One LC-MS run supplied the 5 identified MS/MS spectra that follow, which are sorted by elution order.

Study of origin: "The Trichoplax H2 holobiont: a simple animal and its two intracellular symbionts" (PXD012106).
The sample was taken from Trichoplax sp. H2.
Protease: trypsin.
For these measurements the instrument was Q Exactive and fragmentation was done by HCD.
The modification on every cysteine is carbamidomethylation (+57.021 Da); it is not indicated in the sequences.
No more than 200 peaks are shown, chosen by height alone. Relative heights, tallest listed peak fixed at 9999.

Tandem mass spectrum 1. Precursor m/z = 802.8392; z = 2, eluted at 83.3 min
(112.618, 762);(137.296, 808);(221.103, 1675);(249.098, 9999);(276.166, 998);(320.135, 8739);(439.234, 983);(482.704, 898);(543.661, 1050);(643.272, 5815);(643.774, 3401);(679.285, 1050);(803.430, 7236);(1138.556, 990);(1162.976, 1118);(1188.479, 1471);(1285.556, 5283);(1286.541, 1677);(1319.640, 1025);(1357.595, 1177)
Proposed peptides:
1) [Gln->pyro-Glu]-QHAPGDNNGYEYTR, 0.90
Peak labels:
ion	m/z
a_2	221.103
b_2	249.098
y_2	276.166
b_3	320.135
y_3	439.234
y_11++	643.272
y_11++ isotope	643.774
y_10	1188.479
y_11	1285.556

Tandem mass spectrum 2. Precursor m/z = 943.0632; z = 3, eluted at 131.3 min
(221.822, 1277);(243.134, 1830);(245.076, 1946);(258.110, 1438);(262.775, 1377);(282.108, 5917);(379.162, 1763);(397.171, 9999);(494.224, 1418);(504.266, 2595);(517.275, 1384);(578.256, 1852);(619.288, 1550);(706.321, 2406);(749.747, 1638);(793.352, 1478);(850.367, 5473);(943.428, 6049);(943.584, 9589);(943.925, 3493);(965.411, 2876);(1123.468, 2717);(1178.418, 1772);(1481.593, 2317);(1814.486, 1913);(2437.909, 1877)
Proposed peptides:
1) DSPPPPQGQNADAAGDGESADGSSDKDEL, 0.90
Peak labels:
ion	m/z
y_2-H2O	243.134
internal DE	245.076
b_3-H2O	282.108
b_4-H2O	379.162
b_4	397.171
b_5	494.224
y_4	504.266
internal PPPPQ	517.275
y_5	619.288
y_6	706.321
y_7	793.352
y_8	850.367
y_9	965.411
y_11	1123.468
y_15	1481.593

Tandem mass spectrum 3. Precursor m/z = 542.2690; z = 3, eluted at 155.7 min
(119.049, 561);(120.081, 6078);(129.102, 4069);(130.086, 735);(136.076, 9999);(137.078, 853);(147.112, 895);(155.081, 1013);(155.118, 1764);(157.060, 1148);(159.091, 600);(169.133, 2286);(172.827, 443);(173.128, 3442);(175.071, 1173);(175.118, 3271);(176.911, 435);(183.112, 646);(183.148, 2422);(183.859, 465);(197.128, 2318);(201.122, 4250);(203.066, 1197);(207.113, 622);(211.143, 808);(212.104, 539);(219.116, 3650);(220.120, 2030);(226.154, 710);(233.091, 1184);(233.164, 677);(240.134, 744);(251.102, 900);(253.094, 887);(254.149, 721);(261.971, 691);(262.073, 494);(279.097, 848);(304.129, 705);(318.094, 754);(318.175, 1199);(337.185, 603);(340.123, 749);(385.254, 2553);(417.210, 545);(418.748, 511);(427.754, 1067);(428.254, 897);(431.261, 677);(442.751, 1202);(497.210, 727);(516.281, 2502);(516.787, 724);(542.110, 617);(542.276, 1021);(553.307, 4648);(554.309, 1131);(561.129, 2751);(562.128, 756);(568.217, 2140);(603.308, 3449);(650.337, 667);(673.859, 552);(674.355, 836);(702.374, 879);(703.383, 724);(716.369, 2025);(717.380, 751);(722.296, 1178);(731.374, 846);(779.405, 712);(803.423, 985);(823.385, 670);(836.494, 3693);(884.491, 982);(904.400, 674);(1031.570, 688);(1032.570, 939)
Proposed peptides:
1) DHSPMPGVTVGDIGNK isolated at M+1, 0.85
Peak labels:
ion	m/z
y_1-H2O	129.102
y_1-NH3	130.086
y_1	147.112
b_2	253.094
y_3	318.175
b_3	340.123
y_4	431.261
y_9-H2O++	442.751
b_5	568.217
y_6	603.308
y_7	702.374
y_7 isotope	703.383
b_7	722.296
y_8	803.423
y_9-H2O	884.491
b_9-H2O	904.400

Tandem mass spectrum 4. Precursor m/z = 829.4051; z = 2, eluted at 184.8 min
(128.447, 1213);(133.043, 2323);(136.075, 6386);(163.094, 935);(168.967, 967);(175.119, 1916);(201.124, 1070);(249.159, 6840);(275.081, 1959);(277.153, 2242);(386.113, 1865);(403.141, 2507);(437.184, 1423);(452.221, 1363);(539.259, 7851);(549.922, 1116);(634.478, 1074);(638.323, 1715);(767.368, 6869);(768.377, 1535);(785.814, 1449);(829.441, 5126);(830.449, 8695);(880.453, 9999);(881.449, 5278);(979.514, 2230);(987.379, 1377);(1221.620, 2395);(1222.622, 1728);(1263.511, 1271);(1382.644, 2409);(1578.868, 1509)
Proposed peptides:
1) YLCNQVIEVSNYR, 0.99
Peak labels:
ion	m/z
imm C(cam)	133.043
imm Y	136.075
y_1	175.119
a_2	249.159
internal CN	275.081
b_2	277.153
internal CNQ	403.141
b_3	437.184
y_3	452.221
y_4	539.259
y_5	638.323
y_6	767.368
y_6 isotope	768.377
y_7	880.453
y_7 isotope	881.449
y_8	979.514
y_10	1221.620
y_10 isotope	1222.622

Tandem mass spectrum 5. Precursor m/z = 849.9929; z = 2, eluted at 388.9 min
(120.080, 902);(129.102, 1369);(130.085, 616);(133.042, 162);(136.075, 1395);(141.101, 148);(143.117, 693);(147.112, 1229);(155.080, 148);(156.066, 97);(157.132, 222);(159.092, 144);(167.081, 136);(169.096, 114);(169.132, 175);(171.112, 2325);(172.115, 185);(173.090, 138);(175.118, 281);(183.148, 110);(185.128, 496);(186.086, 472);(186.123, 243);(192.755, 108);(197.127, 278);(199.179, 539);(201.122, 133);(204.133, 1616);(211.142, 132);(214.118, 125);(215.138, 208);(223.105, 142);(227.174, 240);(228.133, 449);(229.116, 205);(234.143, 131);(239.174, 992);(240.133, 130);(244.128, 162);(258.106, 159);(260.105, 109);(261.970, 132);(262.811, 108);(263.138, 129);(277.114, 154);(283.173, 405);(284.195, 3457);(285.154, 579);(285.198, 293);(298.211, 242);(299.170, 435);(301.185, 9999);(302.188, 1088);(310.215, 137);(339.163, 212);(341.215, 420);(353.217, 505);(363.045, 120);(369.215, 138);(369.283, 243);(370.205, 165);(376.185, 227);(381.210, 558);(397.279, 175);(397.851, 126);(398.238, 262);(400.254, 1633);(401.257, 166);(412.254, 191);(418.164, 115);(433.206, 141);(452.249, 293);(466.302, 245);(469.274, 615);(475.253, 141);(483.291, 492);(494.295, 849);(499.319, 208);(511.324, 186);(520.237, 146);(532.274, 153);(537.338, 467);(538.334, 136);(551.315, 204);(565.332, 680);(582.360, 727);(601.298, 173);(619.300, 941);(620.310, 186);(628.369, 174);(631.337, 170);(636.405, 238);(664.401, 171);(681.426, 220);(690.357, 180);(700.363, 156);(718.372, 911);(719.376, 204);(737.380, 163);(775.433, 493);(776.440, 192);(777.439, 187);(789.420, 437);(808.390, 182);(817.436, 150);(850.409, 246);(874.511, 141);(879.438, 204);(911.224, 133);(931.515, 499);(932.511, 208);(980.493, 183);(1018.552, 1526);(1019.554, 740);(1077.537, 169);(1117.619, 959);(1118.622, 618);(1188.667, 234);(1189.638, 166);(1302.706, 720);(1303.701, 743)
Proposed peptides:
1) VALLNAVSGVFEVVPGK, 0.99
Peak labels:
ion	m/z
imm F	120.080
y_1-H2O	129.102
y_1-NH3	130.085
a_2	143.117
y_1	147.112
internal PG	155.080
internal AL-CO	157.132
internal VP-CO	169.132
b_2	171.112
b_2 isotope	172.115
internal AL	185.128
internal NA	186.086
y_2-H2O	186.123
internal VP	197.127
internal LL-CO	199.179
internal EV-CO	201.122
y_2	204.133
internal LL	227.174
internal LN	228.133
internal EV	229.116
internal VSG	244.128
internal FE	277.114
y_3-H2O	283.173
b_3	284.195
internal NAV	285.154
b_3 isotope	285.198
internal ALL	298.211
internal LNA	299.170
y_3	301.185
y_3 isotope	302.188
internal LLN	341.215
internal VVPG	353.217
a_4	369.283
internal VFE	376.185
b_4	397.279
internal LNAV	398.238
y_4	400.254
y_4 isotope	401.257
internal ALLN	412.254
internal GVFE	433.206
internal VFEV	475.253
b_5-NH3	494.295
y_5	499.319
b_5	511.324
b_6-NH3	565.332
b_6	582.360
y_6	628.369
b_7-NH3	664.401
b_7	681.426
y_7	775.433
y_7 isotope	776.440
y_7 2nd isotope	777.439
y_8	874.511
y_9	931.515
y_9 isotope	932.511
y_10	1018.552
y_10 isotope	1019.554
y_11	1117.619
y_11 isotope	1118.622
y_12	1188.667
y_13	1302.706
y_13 isotope	1303.701